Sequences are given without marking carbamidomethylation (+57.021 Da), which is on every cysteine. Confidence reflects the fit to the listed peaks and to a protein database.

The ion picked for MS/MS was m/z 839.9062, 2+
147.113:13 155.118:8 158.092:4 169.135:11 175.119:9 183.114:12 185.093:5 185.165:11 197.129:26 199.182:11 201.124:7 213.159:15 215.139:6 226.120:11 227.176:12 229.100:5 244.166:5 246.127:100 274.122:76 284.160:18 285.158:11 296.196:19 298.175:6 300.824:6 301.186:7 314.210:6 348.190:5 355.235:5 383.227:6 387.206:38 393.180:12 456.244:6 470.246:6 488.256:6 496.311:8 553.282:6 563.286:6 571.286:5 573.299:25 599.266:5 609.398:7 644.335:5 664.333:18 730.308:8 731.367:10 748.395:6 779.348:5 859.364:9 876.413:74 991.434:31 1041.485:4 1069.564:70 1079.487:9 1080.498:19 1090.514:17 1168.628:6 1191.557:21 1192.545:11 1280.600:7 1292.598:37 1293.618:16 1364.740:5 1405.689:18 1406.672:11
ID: CLLTTVDPDTGIMDK 99%
Modifications: only the fixed ones | Calculated monoisotopic mass: 1677.7954 Da | Error: +1.5 ppm | Explained intensity: 54% | Cleavages seen: 10 of 14 | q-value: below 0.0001 | Precursor neutral mass: 1677.798 Da | Stretches of unproven order: C1-L2, P8-D9, G11-I12, M13-D14
Fragment matches:
* 147.113 = y1
* 183.114 = int(TV-H2O)
* 197.129 = int(LT-H2O)
* 201.124 = int(TV)
* 215.139 = int(LT)
* 246.127 = a2
* 274.122 = b2
* 387.206 = b3
* 393.180 = y3
* 470.246 = b4-H2O
* 488.256 = b4
* 563.286 = y5
* 571.286 = b5-H2O
* 664.333 = y6
* 876.413 = y8
* 991.434 = y9
* 1090.514 = y10
* 1191.557 = y11
* 1292.598 = y12
* 1405.689 = y13
Further peaks fit a co-eluting peptide: LLSPVVPQISAPQSNK [z=2] - b2 227.176, b3 314.210, y3 348.190, y5 573.299, b6 609.398, y6 644.335, y7 731.367, y10 1069.564, y11 1168.628

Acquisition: The sample was taken from Rattus norvegicus. The enzyme used for digestion was trypsin. The fragmentation method was HCD, and the measurements were made on Q Exactive.